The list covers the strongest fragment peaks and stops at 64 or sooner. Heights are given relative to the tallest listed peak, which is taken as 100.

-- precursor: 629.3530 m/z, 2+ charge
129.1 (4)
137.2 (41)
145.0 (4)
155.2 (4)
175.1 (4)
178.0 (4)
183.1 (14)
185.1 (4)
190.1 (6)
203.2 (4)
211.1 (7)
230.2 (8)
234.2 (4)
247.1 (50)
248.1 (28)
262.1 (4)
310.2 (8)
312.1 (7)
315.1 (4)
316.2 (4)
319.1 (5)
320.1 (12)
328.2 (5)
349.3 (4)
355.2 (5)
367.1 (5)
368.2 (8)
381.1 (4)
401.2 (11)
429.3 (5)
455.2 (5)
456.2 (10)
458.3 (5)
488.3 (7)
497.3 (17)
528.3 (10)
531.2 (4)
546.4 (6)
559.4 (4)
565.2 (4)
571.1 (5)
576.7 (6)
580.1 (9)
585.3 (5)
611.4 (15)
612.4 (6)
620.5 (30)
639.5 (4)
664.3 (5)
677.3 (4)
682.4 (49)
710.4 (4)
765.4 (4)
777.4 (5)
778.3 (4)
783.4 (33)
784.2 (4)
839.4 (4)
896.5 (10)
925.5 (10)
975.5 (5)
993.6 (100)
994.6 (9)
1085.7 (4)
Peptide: QK(+8.01)PITPETAEK(+8.01) (prob. 99%)
Modified residues: a heavy SILAC label on K2 and a heavy SILAC label on K11
Precursor mass error: -2.6 ppm
Bonds covered: 8 of 10
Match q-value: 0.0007
Source protein: Cell division control protein 42 homolog (CDC42, P60953)
Location: 134-144
Protein's organism: Homo sapiens
Order not fixed by the main ion series: Q1-K2, A9-E10
Assignments: y9 (993.6); b2-H2O (247.1); y6 (682.4); y1-H2O (137.2); y7 (783.4); precursor-H2O(2+) (620.5); y9(2+) (497.3); y4 (456.2); y8 (896.5); y9 M+1 (994.6); b4-NH3 (458.3); y9-H2O (975.5); y3 (355.2); y6-H2O (664.3); y5 (585.3); y7-H2O (765.4); y1 (155.2); b10-H2O (1085.7); b5-NH3 (559.4)

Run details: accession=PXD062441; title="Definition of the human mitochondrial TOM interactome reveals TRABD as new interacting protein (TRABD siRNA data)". The biological material was derived from Homo sapiens. For digestion, trypsin was used. Instrument and fragmentation method: Orbitrap Ascend, HCD. Fragment masses are of low resolution, good to about 0.5 m/z.